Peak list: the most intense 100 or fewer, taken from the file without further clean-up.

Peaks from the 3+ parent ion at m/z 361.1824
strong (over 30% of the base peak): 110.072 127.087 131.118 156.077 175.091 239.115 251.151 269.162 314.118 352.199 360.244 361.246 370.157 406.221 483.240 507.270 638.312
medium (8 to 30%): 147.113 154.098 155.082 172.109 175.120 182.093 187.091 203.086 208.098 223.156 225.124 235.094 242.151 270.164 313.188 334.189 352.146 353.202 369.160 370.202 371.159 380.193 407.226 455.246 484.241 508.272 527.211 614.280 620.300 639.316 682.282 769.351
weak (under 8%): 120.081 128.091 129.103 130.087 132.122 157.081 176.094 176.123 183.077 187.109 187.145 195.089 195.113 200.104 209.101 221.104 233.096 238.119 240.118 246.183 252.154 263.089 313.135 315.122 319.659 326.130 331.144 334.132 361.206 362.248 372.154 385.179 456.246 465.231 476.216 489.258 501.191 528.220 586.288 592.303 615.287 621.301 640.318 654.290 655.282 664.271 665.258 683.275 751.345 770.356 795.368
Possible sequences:
1. LQAMMTHLH (0.99)
Modifications: none; Calculated mass: 1080.5209 Da; Precursor mass error: +4.2 ppm; Share of listed intensity explained: 50%; Precursor neutral mass: 1080.525 Da; Order not shown by the fragments: L1-Q2
What each peak is: 156.077 = y1, 269.162 = y2, 406.221 = y3, 507.270 = y4, 638.312 = y5, 319.659 = y5++, 769.351 = y6, 385.179 = y6++, 242.151 = b2, 313.188 = b3, 251.151 = y2-H2O, 489.258 = y4-H2O, 620.300 = y5-H2O, 751.345 = y6-H2O, 476.216 = y8-NH3++, 225.124 = b2-NH3, 795.368 = b7-H2O, 331.144 = internal QAM, 334.189 = internal THL-H2O, 352.146 = internal MTH-H2O, 352.199 = internal THL, 370.157 = internal MTH, 483.240 = internal MTHL, 110.072 = imm(H), 157.081 = y1 13C, 252.154 = y2-H2O 13C, 270.164 = y2 13C, 353.202 = internal THL 13C, 371.159 = internal MTH 13C, 407.226 = y3 13C, 484.241 = internal MTHL 13C, 508.272 = y4 13C, 621.301 = y5-H2O 13C, 639.316 = y5 13C, 640.318 = y5 13C2, 770.356 = y6 13C

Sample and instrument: The sample analysed here came from Homo sapiens. Fragmented using HCD.